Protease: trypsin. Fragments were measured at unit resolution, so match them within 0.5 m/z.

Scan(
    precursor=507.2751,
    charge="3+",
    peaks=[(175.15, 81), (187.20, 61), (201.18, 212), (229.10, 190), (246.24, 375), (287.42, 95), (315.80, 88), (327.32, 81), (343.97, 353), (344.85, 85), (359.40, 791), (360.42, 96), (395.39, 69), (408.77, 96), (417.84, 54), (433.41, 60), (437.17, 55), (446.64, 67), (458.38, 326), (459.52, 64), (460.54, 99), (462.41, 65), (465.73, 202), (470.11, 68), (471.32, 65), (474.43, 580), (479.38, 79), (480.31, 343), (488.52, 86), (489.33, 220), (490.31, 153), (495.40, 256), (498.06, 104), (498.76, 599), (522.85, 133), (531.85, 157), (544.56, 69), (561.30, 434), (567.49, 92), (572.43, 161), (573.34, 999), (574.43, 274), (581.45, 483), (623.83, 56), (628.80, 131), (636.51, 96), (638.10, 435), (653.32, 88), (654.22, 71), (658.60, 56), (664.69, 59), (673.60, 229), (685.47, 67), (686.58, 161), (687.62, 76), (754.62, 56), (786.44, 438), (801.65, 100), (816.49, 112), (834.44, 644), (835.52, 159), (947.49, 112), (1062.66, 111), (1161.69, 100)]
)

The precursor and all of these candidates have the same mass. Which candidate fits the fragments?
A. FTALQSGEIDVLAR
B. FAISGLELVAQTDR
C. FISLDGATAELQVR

Answer: A

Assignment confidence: firm, 99%
Ion assignments: y1 (175.15) | y2-17 (229.10) | y2 (246.24) | y5^2+ (287.42) | y6^2+ (343.97) | y3 (359.40) | y3 isotope (360.42) | b8^2+ (417.84) | b4 (433.41) | y8^2+ (437.17) | y4 (458.38) | y4 isotope (459.52) | b9^2+ (474.43) | y9^2+ (480.31) | b10-18^2+ (522.85) | b10^2+ (531.85) | y10^2+ (544.56) | b5 (561.30) | b11-18^2+ (572.43) | y5 (573.34) | y5 isotope (574.43) | b11^2+ (581.45) | b12-18^2+ (628.80) | y12^2+ (636.51) | b12^2+ (638.10) | b13-18^2+ (664.69) | b13^2+ (673.60) | y6 (686.58) | y6 isotope (687.62) | b8-18 (816.49) | b8 (834.44) | b8 isotope (835.52) | b9 (947.49) | b10 (1062.66) | b11 (1161.69)